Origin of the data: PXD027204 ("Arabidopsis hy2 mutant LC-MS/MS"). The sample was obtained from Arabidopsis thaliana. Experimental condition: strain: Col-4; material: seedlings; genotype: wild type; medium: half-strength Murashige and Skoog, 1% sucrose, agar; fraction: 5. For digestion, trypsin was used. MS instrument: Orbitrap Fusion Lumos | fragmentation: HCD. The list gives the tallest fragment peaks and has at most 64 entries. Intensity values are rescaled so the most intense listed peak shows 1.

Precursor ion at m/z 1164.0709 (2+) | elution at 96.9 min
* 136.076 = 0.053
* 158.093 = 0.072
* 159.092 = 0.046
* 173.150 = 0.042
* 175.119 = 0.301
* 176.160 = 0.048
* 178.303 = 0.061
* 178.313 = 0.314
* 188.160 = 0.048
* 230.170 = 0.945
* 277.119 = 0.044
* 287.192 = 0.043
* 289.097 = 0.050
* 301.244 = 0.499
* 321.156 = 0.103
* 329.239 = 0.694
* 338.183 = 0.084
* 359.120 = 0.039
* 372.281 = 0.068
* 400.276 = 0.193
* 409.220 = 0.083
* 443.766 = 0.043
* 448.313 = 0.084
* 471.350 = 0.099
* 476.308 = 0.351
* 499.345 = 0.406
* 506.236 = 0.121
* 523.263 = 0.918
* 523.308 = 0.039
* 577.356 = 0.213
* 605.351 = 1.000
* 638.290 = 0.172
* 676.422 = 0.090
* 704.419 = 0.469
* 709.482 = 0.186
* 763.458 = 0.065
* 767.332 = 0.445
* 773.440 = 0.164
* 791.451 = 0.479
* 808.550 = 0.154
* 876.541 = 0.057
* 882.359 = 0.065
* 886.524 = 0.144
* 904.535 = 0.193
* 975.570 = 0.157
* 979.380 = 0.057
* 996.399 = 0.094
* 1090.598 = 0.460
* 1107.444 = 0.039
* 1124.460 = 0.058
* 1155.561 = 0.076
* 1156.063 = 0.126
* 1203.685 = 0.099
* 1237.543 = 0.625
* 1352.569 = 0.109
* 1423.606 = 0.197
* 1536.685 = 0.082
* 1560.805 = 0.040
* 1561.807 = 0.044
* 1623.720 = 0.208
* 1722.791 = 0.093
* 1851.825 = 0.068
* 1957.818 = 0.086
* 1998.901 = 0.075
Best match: [TMT6plex]-VFEVSLADLQNDEDNAYR (prob. 0.99)
Modified residues: a TMT 6/10/11-plex tag on the N-terminus
Formula: C98[13C]4H156N25[15N]O36
Calculated monoisotopic mass: 2326.1280 Da
Error: -0.3 ppm
Share of listed intensity explained: 85%
Bond coverage: 17 of 17
Protein match: Small ribosomal subunit protein eS1y (RPS3AB, Q42262)
Species: Arabidopsis thaliana
Measured neutral mass: 2326.127 Da
Residues whose order the peaks leave open: none
Annotated peaks:
175.119 y1
338.183 y2
409.220 y3
523.263 y4
638.290 y5
767.332 y6
882.359 y7
996.399 y8
1124.460 y9
1237.543 y10
1352.569 y11
1423.606 y12
1536.685 y13
1623.720 y14
1722.791 y15
1851.825 y16
1998.901 y17
329.239 b1
476.308 b2
605.351 b3
704.419 b4
791.451 b5
904.535 b6
975.570 b7
1090.598 b8
1203.685 b9
1560.805 b12
158.093 y1-NH3
321.156 y2-NH3
506.236 y4-NH3
979.380 y8-NH3
1107.444 y9-NH3
773.440 b5-H2O
886.524 b6-H2O
301.244 a1
448.313 a2
577.356 a3
676.422 a4
763.458 a5
876.541 a6
1155.561 prec-NH3++
277.119 FE internal
359.120 NDE internal
136.076 immonium Y
230.170 intact tag
1156.063 prec-NH3++ 13C
1561.807 b12 13C